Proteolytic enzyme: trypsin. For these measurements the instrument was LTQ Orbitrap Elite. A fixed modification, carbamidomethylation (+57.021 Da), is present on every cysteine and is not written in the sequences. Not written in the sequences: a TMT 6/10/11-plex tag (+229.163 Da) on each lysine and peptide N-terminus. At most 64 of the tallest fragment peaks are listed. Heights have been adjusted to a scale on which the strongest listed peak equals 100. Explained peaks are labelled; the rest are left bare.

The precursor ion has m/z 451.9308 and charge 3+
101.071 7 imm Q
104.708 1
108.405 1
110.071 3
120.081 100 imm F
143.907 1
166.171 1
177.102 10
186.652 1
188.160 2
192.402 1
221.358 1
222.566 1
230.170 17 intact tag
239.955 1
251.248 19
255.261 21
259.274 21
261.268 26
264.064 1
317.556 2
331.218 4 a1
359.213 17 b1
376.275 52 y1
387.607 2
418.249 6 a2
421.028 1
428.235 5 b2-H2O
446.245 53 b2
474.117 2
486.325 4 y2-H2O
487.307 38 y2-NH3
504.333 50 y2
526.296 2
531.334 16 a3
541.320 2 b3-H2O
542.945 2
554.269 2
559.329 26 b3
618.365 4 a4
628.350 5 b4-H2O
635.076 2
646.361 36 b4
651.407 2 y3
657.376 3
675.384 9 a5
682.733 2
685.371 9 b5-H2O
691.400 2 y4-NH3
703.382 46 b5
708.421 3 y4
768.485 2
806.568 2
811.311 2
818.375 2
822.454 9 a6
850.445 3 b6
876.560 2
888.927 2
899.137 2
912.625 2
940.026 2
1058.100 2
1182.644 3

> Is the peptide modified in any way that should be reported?
Modifications to report: none.

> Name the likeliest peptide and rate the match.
{"ESISGFQK": "secure, 99%"}

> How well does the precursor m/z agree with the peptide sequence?
That is an error of 0.0 ppm, since the calculated m/z is 451.9308.

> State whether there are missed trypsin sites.
Count: 0.

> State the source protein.
ATP synthase subunit beta (MGAL_10B034457, A0A8B6H7T7), residues 512 to 519 (shared; other genes: 1).

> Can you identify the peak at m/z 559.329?
That peak, m/z 559.329, is b3: the first 3 residues (ESI), charge 1+.